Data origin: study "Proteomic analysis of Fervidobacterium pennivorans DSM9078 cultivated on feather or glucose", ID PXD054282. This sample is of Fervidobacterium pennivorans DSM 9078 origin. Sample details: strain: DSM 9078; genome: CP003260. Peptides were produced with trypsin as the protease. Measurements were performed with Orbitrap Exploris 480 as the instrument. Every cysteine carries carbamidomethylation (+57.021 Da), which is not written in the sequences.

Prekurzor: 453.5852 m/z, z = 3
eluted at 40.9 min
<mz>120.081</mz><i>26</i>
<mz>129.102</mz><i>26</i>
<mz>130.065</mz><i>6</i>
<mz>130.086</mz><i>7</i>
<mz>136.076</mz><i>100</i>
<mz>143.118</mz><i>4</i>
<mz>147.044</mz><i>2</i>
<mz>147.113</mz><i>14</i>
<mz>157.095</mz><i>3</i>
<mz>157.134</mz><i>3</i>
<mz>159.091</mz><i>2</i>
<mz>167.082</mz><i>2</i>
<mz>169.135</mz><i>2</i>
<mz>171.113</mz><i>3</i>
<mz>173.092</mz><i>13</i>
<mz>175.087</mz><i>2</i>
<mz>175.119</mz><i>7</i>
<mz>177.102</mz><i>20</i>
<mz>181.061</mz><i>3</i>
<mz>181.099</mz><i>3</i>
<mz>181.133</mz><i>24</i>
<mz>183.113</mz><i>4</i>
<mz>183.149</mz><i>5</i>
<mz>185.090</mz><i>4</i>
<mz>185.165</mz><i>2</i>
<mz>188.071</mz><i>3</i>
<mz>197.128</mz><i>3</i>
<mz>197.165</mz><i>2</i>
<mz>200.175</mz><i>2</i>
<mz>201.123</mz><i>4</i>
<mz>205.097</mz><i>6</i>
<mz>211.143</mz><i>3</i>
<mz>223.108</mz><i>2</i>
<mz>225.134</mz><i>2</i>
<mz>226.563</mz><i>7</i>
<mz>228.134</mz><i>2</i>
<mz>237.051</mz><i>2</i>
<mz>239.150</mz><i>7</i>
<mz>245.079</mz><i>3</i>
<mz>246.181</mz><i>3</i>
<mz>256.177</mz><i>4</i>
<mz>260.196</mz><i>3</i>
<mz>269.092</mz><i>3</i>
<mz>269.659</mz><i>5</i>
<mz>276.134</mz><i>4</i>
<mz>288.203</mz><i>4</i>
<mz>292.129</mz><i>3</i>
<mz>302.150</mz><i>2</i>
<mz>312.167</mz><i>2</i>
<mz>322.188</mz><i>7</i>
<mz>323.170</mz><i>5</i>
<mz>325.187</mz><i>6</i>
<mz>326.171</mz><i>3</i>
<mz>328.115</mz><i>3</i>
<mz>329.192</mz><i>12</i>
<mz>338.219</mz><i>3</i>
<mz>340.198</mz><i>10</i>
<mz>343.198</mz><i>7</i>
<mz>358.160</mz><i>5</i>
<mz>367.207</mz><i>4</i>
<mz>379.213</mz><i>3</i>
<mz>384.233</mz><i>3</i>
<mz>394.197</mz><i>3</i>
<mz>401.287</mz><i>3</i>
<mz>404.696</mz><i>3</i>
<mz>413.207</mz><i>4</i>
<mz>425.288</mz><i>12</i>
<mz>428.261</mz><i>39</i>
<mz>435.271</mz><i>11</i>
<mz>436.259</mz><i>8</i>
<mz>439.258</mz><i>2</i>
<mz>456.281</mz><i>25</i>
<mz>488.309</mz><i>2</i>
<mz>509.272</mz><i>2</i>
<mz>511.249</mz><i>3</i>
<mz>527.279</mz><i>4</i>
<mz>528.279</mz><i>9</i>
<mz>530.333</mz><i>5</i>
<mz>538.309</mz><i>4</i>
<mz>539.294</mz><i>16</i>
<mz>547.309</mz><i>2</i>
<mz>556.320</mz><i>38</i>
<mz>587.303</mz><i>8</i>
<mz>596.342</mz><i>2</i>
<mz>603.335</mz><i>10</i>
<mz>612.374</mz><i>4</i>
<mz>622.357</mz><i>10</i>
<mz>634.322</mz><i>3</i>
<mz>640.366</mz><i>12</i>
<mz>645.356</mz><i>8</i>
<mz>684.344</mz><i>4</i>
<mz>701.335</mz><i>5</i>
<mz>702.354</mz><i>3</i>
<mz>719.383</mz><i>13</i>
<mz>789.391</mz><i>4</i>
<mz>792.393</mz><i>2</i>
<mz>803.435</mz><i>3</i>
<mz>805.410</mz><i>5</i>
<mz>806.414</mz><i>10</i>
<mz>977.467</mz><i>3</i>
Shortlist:
1) KVDIPSYQVRPG, secure
Mods: none | Monoisotopic mass: 1357.7354 Da | Mass error: -1.2 ppm | Matched intensity: 47% | Bond coverage: 8 of 11 | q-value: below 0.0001 | Protein: Small ribosomal subunit protein uS4 (rpsD, H9UD70) | Residues: 131-142 | Observed mass: 1357.734 Da | Cleavage: one end was not made by the enzyme | Residues whose order the peaks leave open: K1-D3, P11-G12
Explained peaks:
136.076  immonium Y
428.261  y4
556.320  y5
456.281  b4
539.294  y5-NH3
719.383  y6
173.092  y2
640.366  b6
329.192  y3
622.357  b6-H2O
806.414  y7
343.198  b3
325.187  b3-H2O
185.090  internal PS
612.374  a6
789.391  y7-NH3
256.177  internal VR
211.143  b2-NH3
292.129  internal YQ
384.233  internal QVR
803.435  b7
326.171  b3-NH3
702.354  y6-NH3
157.095  internal PS-CO
200.175  a2
439.258  b4-NH3
167.082  internal PS-H2O
228.134  internal QV
312.167  y3-NH3